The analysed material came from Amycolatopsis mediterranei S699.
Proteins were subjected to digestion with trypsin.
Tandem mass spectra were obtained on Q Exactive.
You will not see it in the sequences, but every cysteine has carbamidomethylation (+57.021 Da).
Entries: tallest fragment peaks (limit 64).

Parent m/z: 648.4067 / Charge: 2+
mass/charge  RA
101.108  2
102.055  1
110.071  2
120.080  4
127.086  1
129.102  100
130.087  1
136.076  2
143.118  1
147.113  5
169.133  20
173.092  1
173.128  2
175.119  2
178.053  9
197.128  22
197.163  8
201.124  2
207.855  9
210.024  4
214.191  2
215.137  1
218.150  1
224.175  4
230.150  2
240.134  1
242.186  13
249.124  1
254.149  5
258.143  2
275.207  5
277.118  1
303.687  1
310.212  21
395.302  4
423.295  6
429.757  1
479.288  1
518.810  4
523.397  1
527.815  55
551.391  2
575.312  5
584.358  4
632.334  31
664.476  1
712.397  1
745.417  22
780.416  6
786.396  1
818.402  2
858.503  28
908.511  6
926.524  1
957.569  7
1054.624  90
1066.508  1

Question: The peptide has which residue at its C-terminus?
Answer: Lysine (K).

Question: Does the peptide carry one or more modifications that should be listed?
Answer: Negative.

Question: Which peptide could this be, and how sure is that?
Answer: KIPVLIGGGGEKK [near certain]

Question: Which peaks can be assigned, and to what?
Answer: {"a1": 101.11, "imm(E)": 102.06, "y1-H2O": 129.10, "y1-NH3": 130.09, "y1": 147.11, "internal-PV-CO": 169.13, "internal-PV": 197.13, "a2": 214.19, "b2-H2O": 224.18, "internal-EK-CO": 230.15, "internal-EK-H2O": 240.13, "b2": 242.19, "internal-EK": 258.14, "y2": 275.21, "internal-IPV": 310.21, "internal-IPVL": 423.30, "y9 2+": 429.76, "y10 2+": 479.29, "y11-H2O 2+": 518.81, "a5": 523.40, "y11 2+": 527.82, "b5": 551.39, "y6": 575.31, "y12 2+": 584.36, "y7": 632.33, "b6": 664.48, "y8": 745.42, "y9": 858.50, "y10": 957.57, "y11": 1054.62}